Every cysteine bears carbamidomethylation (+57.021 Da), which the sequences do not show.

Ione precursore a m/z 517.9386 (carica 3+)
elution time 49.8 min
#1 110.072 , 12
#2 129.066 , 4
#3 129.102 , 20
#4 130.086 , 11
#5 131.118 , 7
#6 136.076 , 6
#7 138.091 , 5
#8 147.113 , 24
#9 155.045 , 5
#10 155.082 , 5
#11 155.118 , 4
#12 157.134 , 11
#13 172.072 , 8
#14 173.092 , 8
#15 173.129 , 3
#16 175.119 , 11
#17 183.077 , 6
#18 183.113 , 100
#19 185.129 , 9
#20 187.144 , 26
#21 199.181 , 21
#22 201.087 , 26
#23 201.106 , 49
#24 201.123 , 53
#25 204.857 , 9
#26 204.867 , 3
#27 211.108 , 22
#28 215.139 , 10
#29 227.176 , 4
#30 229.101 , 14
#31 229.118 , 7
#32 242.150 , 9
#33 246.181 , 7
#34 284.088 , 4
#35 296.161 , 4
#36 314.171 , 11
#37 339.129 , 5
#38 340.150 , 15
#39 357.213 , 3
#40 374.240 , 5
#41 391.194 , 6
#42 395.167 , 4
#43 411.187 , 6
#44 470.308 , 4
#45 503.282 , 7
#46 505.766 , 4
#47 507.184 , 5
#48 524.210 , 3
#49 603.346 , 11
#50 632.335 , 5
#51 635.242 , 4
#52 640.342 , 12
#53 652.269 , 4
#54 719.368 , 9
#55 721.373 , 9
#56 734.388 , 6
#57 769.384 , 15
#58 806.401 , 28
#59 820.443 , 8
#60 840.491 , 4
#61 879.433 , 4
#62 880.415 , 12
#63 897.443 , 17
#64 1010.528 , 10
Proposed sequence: EVEALIQEHEQVK
Assignment confidence: 0.99
Not ruled out: -
Modifications: none | Elemental formula: C67H110N18O24 | Precursor mass error: -0.0 ppm | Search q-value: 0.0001 | Measured neutral mass: 1550.794 Da
Labelled peaks: a2 (201.123), y1 (147.113), b2-H2O (211.108), y1-H2O (129.102), y7 (897.443), y6 (769.384), b3-H2O (340.150), imm(H) (110.072), y5 (640.342), y7-NH3 (880.415), y1-NH3 (130.086), internal-EAL (314.171), y8 (1010.528), b2 (229.118), y2 (246.181), y4 (503.282), b4-H2O (411.187), y3 (374.240), internal-EAL-H2O (296.161), y7-H2O (879.433), y8++ (505.766), internal-QEH (395.167), internal-QEHE (524.210), y3-NH3 (357.213)

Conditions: Proteins were subjected to digestion with trypsin. Instrument = Q Exactive.